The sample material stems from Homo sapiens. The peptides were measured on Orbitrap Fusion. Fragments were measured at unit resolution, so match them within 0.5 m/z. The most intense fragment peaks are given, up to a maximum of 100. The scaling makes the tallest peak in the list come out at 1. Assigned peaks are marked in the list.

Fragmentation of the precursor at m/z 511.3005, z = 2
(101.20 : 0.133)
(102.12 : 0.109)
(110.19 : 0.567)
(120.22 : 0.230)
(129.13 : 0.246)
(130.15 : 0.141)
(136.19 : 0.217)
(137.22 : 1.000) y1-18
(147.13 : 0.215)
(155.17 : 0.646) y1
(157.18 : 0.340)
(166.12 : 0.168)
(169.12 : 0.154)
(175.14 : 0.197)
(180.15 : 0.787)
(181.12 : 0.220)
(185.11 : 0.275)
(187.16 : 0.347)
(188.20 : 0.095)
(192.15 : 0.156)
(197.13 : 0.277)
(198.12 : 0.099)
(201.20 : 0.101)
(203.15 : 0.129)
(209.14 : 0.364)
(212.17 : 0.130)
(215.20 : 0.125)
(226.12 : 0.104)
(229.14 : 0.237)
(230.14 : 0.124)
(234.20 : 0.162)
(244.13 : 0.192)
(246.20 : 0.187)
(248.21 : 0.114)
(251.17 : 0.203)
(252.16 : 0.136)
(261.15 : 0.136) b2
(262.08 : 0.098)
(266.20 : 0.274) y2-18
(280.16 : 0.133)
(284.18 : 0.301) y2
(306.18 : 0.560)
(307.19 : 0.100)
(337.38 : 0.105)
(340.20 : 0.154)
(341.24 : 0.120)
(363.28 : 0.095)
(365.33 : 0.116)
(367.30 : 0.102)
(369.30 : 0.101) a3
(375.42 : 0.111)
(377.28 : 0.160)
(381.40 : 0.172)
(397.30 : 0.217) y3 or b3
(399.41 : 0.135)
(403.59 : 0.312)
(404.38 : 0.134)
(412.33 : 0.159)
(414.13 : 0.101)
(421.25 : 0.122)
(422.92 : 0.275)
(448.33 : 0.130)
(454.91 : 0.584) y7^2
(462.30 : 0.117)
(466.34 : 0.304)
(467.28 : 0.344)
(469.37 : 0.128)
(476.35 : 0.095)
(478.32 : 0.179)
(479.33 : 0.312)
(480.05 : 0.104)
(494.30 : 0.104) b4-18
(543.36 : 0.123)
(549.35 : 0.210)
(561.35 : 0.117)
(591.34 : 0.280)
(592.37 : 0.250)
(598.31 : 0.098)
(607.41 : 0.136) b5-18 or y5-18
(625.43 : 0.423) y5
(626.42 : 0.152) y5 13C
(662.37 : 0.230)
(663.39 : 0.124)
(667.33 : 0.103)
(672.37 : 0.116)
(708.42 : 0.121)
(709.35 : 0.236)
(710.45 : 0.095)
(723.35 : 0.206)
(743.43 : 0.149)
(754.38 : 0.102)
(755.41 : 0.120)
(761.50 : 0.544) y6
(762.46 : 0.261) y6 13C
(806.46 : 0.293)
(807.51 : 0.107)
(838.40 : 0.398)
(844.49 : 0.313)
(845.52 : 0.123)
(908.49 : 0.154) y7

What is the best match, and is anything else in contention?
IM[+15.9949]K[+8.0142]DILEK[+8.0142], 0.99

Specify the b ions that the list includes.
b2.

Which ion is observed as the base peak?
The annotation at m/z 137.22 is y1-18, which stands for the last residue (K), charge 1+ after loss of water.

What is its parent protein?
Heat shock protein HSP 90-alpha (HSP90AA1, P07900), residues 574 to 581.

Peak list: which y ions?
y1, y2, y5, y6 and y7.